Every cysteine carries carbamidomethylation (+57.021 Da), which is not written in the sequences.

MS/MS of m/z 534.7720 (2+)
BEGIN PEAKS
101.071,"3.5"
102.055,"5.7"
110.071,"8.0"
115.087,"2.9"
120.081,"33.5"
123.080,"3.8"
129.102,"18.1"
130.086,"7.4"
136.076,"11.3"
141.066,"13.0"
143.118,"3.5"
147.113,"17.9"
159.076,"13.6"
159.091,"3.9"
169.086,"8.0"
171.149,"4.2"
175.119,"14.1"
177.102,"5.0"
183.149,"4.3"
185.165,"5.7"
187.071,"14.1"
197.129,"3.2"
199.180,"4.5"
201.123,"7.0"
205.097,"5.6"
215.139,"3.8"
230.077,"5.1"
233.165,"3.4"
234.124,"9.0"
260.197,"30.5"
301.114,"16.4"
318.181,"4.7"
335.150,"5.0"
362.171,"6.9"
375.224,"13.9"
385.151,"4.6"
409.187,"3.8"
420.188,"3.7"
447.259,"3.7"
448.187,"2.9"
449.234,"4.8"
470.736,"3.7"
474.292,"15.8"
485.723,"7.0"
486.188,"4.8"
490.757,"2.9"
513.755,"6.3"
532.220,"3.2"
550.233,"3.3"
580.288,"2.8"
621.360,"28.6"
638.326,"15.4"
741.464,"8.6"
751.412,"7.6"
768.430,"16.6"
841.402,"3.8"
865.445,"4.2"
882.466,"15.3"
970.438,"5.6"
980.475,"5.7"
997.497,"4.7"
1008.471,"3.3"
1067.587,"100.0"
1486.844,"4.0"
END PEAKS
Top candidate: ADNFFVDIK (very high, 99%)
Calculated mass: 1067.5288 Da | Matched intensity: 45% | Bonds covered: 8 of 8 | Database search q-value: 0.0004 | Measured neutral mass: 1067.529 Da | Order taken from the database: none
Marked peaks:
  120.081 imm(F)
  260.197 y2
  621.360 y5
  129.102 y1-H2O
  147.113 y1
  768.430 y6
  301.114 b3
  474.292 y4
  882.466 y7
  187.071 b2
  375.224 y3
  159.076 a2
  130.086 y1-NH3
  362.171 int(FVD)
  980.475 y8-NH3
  230.077 int(DN)
  997.497 y8
  865.445 y7-NH3
  409.187 int(NFF)
  420.188 a4
  448.187 b4

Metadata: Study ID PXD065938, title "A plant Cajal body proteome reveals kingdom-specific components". The sample comes from Nicotiana benthamiana. Sample details: material: leaf nuclear fractions and isolated Cajal bodies; extract: fluorescence-activated sorted nuclei and particles, crosslink reversed; method: label-free, Orbitrap Exploris 480, top20 HCD; pooled peak list. The peptides come from proteins digested with trypsin. Where isotope peaks gave a fragment's charge, it was converted to its singly charged m/z.